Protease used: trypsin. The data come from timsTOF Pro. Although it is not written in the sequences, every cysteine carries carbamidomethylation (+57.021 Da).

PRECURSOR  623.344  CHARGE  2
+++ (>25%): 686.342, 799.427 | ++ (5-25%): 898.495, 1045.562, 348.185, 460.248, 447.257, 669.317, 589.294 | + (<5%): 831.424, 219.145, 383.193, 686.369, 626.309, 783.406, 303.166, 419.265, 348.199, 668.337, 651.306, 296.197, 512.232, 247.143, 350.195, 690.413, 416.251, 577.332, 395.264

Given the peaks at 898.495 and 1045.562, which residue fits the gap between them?
Gap 147.067: phenylalanine (F), residue mass 147.068.

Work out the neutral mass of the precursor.
1244.673 Da; that is (m/z − 1.00728) times 2.

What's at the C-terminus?
Arginine, written R.

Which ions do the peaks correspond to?
247.143 [internal FV], 383.193 [internal PEGV], 419.265 [a4], 447.257 [b4], 460.248 [y4], 512.232 [internal PEGVE], 589.294 [y5], 668.337 [y6-H2O], 669.317 [y6-NH3], 686.342 [y6], 799.427 [y7], 898.495 [y8], 1045.562 [y9]

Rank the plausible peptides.
SLFVLPEGVER
Assignment confidence: 99%
Also possible: none